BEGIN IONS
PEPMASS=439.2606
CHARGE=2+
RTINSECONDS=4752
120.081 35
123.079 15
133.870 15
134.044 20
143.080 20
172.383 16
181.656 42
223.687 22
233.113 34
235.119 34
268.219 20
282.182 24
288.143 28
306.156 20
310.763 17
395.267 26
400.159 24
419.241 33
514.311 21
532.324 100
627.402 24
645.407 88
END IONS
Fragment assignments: 134.044 (y1+ +D); 233.113 (y2+ +V); 235.119 (b2+ +HP); 306.156 (b3+ +A); 419.241 (b4+ +L); 532.324 (b5+ +L); 645.407 (b6+ +L); 288.143 (b3-H2O+); 514.311 (b5-H2O+); 627.402 (b6-H2O+); 282.182 (int PAL); 395.267 (int PALL)
Match: HPALLLVD
ID confidence: confident
Modifications: none
Monoisotopic mass: 876.5069 Da
Backbone bonds with an ion: 6 of 7
Measured neutral mass: 876.507 Da
Residues the ladder does not order: H1-P2

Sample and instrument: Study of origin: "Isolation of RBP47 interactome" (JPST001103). The sample material stems from Arabidopsis thaliana. Sample conditions: material: leaf; extract: anti-GFP immunoprecipitate, on-bead tryptic digest. The digest was prepared with trypsin. Acquisition was done on LTQ Orbitrap.